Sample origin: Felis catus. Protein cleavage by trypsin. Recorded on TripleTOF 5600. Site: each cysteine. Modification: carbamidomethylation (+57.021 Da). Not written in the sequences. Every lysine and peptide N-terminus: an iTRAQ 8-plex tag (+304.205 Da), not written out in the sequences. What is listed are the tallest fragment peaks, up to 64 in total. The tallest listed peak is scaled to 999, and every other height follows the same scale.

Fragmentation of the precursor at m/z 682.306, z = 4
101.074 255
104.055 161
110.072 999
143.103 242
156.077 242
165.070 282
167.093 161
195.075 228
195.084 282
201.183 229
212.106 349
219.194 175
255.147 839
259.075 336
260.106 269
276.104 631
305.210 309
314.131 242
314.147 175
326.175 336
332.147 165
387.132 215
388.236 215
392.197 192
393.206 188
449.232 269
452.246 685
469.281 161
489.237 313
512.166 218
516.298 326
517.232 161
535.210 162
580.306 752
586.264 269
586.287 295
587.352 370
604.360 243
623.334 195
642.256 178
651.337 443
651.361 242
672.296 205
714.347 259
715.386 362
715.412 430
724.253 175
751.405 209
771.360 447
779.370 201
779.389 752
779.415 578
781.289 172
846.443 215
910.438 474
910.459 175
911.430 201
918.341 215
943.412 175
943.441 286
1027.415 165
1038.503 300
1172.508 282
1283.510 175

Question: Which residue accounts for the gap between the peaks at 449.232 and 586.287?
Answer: The gap is 137.055, which matches histidine (H), residue mass 137.059.

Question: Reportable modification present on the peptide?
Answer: Yes, it is modified: oxidation on M1 and oxidation on M7.

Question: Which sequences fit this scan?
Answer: M(ox)QAQMQM(ox)QLQGGDGDGGAHGHHV
Reliability: 0.99

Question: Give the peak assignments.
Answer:
255.147  y2
392.197  y3
449.232  y4
586.287  y5
714.347  y7
771.360  y8
943.412  y10
452.246  b1
580.306  b2
651.337  b3
779.415  b4
910.438  b5
1038.503  b6
1283.510  y14-NH3
642.256  y14-NH3++
846.443  b5-CH4SO
751.405  a4
332.147  internal HGH
104.055  M immonium
110.072  H immonium
305.210  cleaved tag

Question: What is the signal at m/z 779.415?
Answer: The ion observed at m/z 779.415 is b4. It represents the first 4 residues (MQAQ), charge 1+.